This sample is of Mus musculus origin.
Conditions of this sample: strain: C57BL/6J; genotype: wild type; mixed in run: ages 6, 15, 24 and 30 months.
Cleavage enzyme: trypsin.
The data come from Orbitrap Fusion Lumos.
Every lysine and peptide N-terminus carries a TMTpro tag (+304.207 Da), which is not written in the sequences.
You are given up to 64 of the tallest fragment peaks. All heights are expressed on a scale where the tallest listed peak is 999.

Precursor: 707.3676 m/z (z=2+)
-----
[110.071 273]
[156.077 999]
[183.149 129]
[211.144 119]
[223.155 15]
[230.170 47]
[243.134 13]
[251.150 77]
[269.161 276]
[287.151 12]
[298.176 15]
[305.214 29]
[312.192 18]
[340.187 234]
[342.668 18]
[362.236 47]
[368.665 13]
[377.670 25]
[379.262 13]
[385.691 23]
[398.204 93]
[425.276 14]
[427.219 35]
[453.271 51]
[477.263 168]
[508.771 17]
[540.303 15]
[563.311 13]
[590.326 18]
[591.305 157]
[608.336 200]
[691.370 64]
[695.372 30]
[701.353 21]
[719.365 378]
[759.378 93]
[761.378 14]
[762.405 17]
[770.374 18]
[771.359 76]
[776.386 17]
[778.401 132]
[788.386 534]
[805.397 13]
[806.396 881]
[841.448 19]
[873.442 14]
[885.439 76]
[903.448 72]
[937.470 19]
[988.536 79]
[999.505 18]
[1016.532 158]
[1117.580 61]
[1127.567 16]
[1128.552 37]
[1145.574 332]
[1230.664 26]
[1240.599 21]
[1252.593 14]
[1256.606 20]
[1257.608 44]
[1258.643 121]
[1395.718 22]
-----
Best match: GDNQSPIELH, 99%
Monoisotopic mass: 1412.7220 Da
Precursor error: -1.0 ppm
Intensity explained: 88%
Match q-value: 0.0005
From protein: Carbonic anhydrase 3 (Ca3, P16015)
Residues: 25-34
Specificity: one end was not made by the enzyme
Order taken from the database: none
Fragment assignments:
-----
[110.071 273] <imm. H>
[156.077 999] <y1>
[183.149 129] <internal PI-CO>
[211.144 119] <internal PI>
[223.155 15] <?>
[230.170 47] <?>
[243.134 13] <internal IE>
[251.150 77] <y2-H2O>
[269.161 276] <y2>
[287.151 12] <?>
[298.176 15] <internal SPI>
[305.214 29] <intact tag>
[312.192 18] <?>
[340.187 234] <internal PIE>
[342.668 18] <?>
[362.236 47] <b1>
[368.665 13] <?>
[377.670 25] <?>
[379.262 13] <?>
[385.691 23] <?>
[398.204 93] <y3>
[425.276 14] <?>
[427.219 35] <internal SPIE>
[453.271 51] <internal PIEL>
[477.263 168] <b2>
[508.771 17] <?>
[540.303 15] <?>
[563.311 13] <a3>
[590.326 18] <y5-H2O>
[591.305 157] <b3>
[608.336 200] <y5>
[691.370 64] <a4>
[695.372 30] <y6>
[701.353 21] <b4-H2O>
[719.365 378] <b4>
[759.378 93] <?>
[761.378 14] <?>
[762.405 17] <?>
[770.374 18] <?>
[771.359 76] <?>
[776.386 17] <?>
[778.401 132] <a5>
[788.386 534] <b5-H2O>
[805.397 13] <?>
[806.396 881] <b5>
[841.448 19] <?>
[873.442 14] <?>
[885.439 76] <b6-H2O>
[903.448 72] <b6>
[937.470 19] <y8>
[988.536 79] <a7>
[999.505 18] <b7-NH3>
[1016.532 158] <b7>
[1117.580 61] <a8>
[1127.567 16] <b8-H2O>
[1128.552 37] <b8-NH3>
[1145.574 332] <b8>
[1230.664 26] <?>
[1240.599 21] <?>
[1252.593 14] <?>
[1256.606 20] <?>
[1257.608 44] <?>
[1258.643 121] <?>
[1395.718 22] <?>
-----